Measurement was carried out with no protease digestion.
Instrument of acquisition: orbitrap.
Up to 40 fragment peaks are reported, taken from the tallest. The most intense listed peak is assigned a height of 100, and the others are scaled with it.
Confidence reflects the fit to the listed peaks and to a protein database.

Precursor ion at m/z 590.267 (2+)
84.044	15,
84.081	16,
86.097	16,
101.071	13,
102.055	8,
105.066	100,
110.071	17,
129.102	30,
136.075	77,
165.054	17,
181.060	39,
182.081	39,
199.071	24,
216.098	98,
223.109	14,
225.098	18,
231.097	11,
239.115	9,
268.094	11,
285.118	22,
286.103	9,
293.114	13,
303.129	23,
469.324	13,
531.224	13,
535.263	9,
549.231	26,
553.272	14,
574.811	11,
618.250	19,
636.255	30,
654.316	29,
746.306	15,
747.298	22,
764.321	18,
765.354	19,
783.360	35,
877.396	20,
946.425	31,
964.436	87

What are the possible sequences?
SQSLQSHTEY 99%

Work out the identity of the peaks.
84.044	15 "Imm-E-H2O",
84.081	16 "?",
86.097	16 "Imm-L/I",
101.071	13 "Imm-Q",
102.055	8 "Imm-E",
105.066	100 "?",
110.071	17 "Imm-H",
129.102	30 "?",
136.075	77 "Imm-Y",
165.054	17 "?",
181.060	39 "?",
182.081	39 "y1",
199.071	24 "b2-NH3",
216.098	98 "b2",
223.109	14 "?",
225.098	18 "int. SH",
231.097	11 "int. TE",
239.115	9 "int. HT",
268.094	11 "?",
285.118	22 "b3-H2O",
286.103	9 "b3-NH3",
293.114	13 "y2-H2O",
303.129	23 "b3",
469.324	13 "?",
531.224	13 "y4-H2O",
535.263	9 "?",
549.231	26 "y4",
553.272	14 "?",
574.811	11 "?",
618.250	19 "y5-H2O",
636.255	30 "y5",
654.316	29 "?",
746.306	15 "y6-H2O",
747.298	22 "y6-NH3",
764.321	18 "y6",
765.354	19 "?",
783.360	35 "?",
877.396	20 "y7",
946.425	31 "y8-H2O",
964.436	87 "y8"